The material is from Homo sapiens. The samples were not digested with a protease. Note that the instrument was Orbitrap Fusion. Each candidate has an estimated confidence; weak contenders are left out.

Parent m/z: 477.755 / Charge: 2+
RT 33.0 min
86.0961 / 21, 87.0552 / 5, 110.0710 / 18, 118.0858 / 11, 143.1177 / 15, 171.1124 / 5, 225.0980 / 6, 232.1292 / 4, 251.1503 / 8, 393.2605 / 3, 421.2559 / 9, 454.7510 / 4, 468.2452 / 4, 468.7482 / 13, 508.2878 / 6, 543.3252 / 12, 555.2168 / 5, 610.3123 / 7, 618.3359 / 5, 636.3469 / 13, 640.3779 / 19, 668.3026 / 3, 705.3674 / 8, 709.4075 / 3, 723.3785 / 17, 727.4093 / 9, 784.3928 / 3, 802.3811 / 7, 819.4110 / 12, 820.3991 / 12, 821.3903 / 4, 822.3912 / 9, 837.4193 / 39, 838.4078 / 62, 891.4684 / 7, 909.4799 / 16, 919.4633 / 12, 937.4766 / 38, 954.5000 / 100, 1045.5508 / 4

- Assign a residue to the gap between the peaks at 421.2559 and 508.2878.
  Gap 87.0319: serine (S), residue mass 87.0320.

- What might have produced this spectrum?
  GLIHSQSNV
Match confidence: high

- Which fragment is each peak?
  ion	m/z
y1	118.0858
y2	232.1292
y7	784.3928
b2	171.1124
b4	421.2559
b5	508.2878
b6	636.3469
b7	723.3785
b8	837.4193
b6-18	618.3359
b7-18	705.3674
b8-18	819.4110
b8-17	820.3991
a2	143.1177
a4	393.2605
precursor-18^2	468.7482
precursor	954.5000
L/I immonium	86.0961
N immonium	87.0552
H immonium	110.0710

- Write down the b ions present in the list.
  b2, b4, b5, b6, b7 and b8.

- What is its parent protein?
  Forkhead box protein J3 (FOXJ3, Q9UPW0), residues 520 to 528.